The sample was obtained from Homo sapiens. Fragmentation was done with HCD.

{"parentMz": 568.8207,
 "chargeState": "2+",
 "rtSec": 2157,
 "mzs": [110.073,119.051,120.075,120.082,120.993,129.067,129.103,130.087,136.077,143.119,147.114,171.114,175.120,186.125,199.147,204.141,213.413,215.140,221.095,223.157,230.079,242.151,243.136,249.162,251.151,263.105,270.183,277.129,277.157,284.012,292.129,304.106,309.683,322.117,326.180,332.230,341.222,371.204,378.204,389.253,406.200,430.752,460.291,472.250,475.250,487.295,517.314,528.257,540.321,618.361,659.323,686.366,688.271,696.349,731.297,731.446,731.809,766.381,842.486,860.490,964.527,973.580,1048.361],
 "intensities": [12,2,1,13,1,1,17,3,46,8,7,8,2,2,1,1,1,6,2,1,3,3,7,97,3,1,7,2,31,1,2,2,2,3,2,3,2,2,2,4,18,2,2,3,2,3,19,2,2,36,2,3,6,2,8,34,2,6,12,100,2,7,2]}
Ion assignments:
y1 +K 147.114
y3 +GK 332.230
y4 +G 389.253
y5 +A 460.291
y6 +G 517.314
y7 +T 618.361
y7^2+ 309.683
y8 +I 731.446
y9 +E 860.490
y9^2+ 430.752
y10 +I 973.580
y10^2+ 487.295
b2 +YI 277.157
b3 +E 406.200
y1-H2O 129.103
y1-NH3 130.087
y9-H2O 842.486
a2 249.162
a3 378.204
internal GA 129.067
internal GK 186.125
internal IT 215.140
internal IE 243.136
imm. Y 136.077
Peptide matches: {"YIEITGAGGKK": "99%"}
Share of listed intensity explained: 78%; Cleavages seen: 9 of 10; Source protein: Deoxynucleoside triphosphate triphosphohydrolase SAMHD1 (SAMHD1, Q9Y3Z3); Residues: 396-406; Species: Homo sapiens; Measured neutral mass: 1135.627 Da; Order taken from the database: G9-K10